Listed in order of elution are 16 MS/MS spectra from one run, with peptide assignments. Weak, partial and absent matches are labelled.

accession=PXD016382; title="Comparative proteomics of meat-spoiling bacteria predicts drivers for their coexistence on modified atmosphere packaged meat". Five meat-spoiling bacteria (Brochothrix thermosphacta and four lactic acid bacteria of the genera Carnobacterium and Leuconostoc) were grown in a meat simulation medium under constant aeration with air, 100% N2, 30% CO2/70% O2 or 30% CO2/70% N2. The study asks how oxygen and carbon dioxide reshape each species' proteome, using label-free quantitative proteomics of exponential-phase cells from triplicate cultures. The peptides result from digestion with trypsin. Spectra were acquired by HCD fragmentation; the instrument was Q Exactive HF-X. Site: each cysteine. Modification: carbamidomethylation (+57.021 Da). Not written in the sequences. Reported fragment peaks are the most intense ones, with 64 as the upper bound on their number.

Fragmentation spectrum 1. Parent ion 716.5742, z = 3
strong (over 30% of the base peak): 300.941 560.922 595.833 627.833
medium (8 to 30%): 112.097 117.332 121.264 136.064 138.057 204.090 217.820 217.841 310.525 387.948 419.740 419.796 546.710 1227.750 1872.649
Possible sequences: not identified

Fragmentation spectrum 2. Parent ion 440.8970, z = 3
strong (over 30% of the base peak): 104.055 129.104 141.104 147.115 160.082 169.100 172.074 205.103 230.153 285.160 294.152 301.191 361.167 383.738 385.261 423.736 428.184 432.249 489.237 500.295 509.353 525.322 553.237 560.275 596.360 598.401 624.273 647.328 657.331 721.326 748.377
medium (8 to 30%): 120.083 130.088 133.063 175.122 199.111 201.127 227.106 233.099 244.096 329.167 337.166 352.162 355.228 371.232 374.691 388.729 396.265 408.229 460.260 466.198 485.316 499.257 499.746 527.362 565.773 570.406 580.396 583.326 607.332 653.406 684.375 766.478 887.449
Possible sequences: not identified

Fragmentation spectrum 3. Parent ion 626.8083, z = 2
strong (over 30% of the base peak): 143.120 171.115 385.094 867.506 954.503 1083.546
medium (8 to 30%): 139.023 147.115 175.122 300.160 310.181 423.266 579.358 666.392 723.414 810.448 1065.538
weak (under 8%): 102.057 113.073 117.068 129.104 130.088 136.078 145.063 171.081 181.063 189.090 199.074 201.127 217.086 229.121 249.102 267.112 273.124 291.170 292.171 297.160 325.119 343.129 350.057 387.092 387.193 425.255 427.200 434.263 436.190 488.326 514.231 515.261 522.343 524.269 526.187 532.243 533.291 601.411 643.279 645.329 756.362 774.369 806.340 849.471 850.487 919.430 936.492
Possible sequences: none found

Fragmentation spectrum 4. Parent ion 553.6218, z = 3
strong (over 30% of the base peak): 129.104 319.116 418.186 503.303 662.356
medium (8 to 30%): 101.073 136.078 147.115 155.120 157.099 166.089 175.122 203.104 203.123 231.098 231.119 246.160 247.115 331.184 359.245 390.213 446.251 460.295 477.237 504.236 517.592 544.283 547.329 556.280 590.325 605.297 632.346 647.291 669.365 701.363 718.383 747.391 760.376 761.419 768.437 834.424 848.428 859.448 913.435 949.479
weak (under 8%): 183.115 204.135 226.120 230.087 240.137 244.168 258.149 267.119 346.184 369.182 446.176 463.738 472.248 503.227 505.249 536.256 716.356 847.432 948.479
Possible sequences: unknown

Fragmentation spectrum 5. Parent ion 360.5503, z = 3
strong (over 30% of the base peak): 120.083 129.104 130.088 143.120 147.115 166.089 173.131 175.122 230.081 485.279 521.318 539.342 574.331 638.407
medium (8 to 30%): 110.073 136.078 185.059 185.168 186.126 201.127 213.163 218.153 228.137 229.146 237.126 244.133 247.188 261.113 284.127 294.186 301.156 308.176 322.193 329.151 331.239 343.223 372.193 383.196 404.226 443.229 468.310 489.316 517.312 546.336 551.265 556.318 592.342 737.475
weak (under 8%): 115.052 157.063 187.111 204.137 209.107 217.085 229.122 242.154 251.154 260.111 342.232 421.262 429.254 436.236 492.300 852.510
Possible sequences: unassigned

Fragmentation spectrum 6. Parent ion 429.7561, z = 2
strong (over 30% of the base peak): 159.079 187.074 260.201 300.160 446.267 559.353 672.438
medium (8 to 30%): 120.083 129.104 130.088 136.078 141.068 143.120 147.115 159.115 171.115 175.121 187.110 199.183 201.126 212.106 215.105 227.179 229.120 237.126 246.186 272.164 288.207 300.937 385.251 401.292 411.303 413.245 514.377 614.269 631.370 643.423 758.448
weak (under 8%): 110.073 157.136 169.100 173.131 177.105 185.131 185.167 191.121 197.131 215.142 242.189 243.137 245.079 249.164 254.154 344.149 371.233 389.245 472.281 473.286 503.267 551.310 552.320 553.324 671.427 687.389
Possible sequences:
1) DAIIGEIK: 0.95
Fragment annotation: 129.104 -> y1-H2O+ | 130.088 -> y1-NH3+ | 143.120 -> internal IG-CO | 147.115 -> y1+ | 157.136 -> internal AI-CO | 159.079 -> a2+ | 171.115 -> internal IG | 185.131 -> internal AI | 187.074 -> b2+ | 199.183 -> internal II-CO | 215.142 -> internal EI-CO | 227.179 -> internal II | 242.189 -> y2-H2O+ | 243.137 -> internal EI | 260.201 -> y2+ | 272.164 -> a3+ | 300.160 -> b3+ | 371.233 -> y3-H2O+ | 385.251 -> a4+ | 389.245 -> y3+ | 413.245 -> b4+ | 446.267 -> y4+ | 559.353 -> y5+ | 672.438 -> y6+

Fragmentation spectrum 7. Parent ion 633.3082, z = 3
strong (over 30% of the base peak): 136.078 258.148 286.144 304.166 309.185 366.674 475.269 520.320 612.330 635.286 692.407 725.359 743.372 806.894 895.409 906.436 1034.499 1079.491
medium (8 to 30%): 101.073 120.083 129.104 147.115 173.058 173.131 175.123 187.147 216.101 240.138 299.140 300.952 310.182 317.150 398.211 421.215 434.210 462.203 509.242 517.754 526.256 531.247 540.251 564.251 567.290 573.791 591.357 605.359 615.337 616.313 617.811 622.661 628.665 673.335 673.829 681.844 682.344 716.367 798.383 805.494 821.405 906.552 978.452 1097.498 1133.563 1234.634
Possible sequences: no confident match

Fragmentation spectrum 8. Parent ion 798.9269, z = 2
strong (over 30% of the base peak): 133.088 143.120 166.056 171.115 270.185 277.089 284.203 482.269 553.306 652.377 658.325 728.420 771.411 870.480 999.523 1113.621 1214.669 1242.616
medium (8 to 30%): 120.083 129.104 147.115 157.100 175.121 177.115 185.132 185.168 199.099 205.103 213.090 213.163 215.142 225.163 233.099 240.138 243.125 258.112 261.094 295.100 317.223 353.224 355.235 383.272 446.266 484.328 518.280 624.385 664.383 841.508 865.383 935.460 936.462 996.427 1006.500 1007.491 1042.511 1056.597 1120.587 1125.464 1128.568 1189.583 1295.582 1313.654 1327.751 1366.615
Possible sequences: no confident match

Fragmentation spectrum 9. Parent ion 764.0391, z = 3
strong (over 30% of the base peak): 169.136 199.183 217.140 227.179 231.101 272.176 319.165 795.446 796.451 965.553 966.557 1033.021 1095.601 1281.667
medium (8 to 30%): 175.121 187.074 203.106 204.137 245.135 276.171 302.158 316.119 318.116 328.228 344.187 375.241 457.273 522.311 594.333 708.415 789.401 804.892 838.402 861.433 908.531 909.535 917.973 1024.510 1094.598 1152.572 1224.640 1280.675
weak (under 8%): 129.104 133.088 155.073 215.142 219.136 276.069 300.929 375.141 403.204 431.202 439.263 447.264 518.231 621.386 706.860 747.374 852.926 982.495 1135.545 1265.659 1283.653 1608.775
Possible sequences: unassigned

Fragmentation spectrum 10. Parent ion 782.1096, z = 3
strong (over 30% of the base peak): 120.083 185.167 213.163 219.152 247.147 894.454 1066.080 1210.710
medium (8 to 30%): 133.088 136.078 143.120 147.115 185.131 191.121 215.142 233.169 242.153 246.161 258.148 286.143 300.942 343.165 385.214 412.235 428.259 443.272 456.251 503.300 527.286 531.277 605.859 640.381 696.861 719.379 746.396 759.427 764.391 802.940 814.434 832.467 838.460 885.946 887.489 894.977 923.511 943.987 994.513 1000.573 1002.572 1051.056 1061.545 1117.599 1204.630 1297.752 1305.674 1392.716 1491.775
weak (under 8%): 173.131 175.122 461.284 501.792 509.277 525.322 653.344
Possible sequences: no peptide assigned

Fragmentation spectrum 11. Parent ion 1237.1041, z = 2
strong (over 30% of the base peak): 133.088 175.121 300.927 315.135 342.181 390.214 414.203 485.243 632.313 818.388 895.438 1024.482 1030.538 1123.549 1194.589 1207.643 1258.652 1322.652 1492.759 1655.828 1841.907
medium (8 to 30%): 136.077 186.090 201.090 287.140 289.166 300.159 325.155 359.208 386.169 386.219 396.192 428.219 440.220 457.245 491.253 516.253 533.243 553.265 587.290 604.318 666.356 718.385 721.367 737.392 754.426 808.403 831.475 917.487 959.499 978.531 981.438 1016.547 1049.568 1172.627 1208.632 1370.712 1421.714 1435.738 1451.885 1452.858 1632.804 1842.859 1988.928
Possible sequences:
1) LTDQGYYDFYSAAFIQVEQSK: 0.90
Fragment annotation: 136.077 -> Imm-Y | 440.220 -> b4-H2O+ | 491.253 -> y4+ | 604.318 -> y11++ | 718.385 -> y6+ | 808.403 -> y14-NH3++ | 831.475 -> y7+ | 978.531 -> y8+ | 1049.568 -> y9+ | 1207.643 -> y11+ | 1370.712 -> y12+ | 1632.804 -> y14+

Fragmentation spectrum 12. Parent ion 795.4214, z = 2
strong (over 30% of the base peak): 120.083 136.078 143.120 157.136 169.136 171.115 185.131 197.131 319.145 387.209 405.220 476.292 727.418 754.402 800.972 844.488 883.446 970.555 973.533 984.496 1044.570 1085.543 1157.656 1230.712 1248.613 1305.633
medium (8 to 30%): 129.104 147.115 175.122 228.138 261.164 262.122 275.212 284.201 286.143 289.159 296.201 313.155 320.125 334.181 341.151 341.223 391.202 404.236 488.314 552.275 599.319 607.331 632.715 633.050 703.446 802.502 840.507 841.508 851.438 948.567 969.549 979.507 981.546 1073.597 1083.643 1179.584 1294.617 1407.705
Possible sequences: no reliable match

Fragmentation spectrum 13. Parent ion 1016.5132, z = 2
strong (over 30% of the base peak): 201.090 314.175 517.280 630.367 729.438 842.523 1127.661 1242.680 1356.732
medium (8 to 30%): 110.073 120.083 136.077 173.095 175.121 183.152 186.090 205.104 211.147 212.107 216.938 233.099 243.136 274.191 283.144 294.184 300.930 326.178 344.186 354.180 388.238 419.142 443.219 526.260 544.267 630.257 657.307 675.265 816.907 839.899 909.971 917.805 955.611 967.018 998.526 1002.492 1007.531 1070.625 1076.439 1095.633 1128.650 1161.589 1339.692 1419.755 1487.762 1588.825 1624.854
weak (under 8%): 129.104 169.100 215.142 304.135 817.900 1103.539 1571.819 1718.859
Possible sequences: none found

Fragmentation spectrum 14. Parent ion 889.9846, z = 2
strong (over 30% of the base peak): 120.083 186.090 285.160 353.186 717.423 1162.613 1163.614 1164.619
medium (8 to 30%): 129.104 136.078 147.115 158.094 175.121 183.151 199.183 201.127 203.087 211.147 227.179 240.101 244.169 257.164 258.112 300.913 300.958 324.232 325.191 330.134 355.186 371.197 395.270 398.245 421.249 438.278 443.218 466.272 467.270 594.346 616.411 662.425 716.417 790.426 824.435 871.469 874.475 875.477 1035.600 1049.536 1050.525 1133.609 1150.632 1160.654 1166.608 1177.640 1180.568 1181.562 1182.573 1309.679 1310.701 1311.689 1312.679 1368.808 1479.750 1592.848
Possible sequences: no peptide assigned

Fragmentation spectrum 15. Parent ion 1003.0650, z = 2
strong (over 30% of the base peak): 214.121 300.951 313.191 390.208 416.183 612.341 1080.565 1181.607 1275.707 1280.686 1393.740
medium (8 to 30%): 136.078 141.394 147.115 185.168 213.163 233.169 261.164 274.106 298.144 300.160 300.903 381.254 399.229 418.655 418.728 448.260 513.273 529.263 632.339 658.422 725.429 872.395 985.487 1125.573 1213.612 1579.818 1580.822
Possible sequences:
1) VNVIGEIVTPAMVAYFGPK: 0.98
Fragment annotation: 136.078 -> Imm-Y | 147.115 -> y1+ | 185.168 -> internal VI-CO | 213.163 -> internal VI | 214.121 -> b2+ | 300.160 -> internal IGE | 313.191 -> b3+ | 399.229 -> internal VIGE | 448.260 -> y4+ | 612.341 -> b6+ | 632.339 -> y12-NH3++ | 725.429 -> b7+ | 1080.565 -> y10+ | 1181.607 -> y11+ | 1280.686 -> y12+ | 1579.818 -> y15+ | 1580.822 -> y15+ 13C

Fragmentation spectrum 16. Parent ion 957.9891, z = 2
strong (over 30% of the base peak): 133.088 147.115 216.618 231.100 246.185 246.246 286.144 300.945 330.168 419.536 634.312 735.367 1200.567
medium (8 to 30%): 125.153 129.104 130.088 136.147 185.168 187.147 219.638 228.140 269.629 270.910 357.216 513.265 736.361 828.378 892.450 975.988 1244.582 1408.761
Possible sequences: no confident match